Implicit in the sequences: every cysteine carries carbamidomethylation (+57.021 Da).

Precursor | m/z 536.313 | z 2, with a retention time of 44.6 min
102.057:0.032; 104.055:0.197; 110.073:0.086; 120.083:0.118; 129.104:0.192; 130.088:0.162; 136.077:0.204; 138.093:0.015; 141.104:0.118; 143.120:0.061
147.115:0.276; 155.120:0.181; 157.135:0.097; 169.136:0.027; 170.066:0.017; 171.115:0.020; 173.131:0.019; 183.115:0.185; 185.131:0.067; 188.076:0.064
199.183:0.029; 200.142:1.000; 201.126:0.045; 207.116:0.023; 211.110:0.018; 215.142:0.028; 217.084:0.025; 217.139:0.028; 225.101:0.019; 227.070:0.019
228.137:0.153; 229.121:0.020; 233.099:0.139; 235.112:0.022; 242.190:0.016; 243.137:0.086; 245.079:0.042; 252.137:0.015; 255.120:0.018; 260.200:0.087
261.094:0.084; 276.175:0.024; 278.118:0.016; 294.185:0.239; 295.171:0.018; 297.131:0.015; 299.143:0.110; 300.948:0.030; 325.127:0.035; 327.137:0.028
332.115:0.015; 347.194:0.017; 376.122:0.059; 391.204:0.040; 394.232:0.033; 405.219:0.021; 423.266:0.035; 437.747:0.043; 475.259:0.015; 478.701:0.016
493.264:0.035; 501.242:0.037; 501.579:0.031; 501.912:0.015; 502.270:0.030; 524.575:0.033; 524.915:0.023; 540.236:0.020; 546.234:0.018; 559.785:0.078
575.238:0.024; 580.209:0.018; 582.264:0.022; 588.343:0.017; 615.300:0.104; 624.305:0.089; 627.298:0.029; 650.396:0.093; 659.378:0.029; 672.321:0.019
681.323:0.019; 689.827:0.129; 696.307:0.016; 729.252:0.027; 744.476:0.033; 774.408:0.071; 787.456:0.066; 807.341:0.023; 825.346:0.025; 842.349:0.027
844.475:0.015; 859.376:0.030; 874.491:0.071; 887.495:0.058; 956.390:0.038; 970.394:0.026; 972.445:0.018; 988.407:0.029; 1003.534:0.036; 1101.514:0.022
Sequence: ALIDAIQAEK (probable)
Modifications: none
Elemental formula: C47H82N12O16
Share of listed intensity explained: 16%
Cleavages seen: 7 of 9
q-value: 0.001
From protein: BMC domain-containing protein (RAK27_04070, A0AAW9K267)
Taxon: Carnobacterium maltaromaticum
Measured neutral mass: 1070.611 Da
Order taken from the database: A1-L2, A8-E9
What each peak is: 147.115: y1, 347.194: y3, 475.259: y4, 588.343: y5, 659.378: y6, 774.408: y7, 887.495: y8, 185.131: b2, 129.104: y1-H2O, 130.088: y1-NH3, 157.135: a2, 102.057: immonium E
Likely interfering peptide: NIMEDESHLNYLK [z=3] - 228.137: b2, 260.200: y2, 423.266: y3, 650.396: y5, 787.456: y6, 874.491: y7, 956.390: b8, 1003.534: y8

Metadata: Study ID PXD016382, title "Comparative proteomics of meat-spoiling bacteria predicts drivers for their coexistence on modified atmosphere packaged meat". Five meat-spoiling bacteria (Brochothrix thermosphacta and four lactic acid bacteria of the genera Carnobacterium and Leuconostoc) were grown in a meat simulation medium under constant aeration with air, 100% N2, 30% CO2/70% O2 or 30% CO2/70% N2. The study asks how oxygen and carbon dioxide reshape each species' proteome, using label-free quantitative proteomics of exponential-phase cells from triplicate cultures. Experimental condition: material: bacterial cells; medium: meat simulation medium; time: exponential growth phase. Enzyme: trypsin. Instrument: Q Exactive HF-X (fragmentation by HCD).